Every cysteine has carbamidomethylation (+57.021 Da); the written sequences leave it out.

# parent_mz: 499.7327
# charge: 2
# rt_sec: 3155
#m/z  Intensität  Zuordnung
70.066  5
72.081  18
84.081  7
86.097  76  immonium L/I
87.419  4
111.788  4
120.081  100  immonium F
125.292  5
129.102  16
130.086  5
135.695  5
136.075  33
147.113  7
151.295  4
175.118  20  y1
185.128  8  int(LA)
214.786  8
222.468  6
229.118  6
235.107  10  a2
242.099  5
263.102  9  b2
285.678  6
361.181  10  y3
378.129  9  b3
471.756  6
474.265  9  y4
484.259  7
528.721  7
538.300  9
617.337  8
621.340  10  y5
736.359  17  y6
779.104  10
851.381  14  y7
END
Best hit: FDDFLADR - 0.99
Mods: none
Formula: C45H63N11O15
Theoretical neutral mass: 997.4505 Da
Error: +0.3 ppm
Bonds covered: 6 of 7
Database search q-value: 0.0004
Residues whose order the peaks leave open: A6-D7

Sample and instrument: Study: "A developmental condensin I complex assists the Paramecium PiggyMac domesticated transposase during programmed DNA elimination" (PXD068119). The specimen is from Paramecium tetraurelia. For digestion, trypsin was used. The instrument used was timsTOF Pro 2.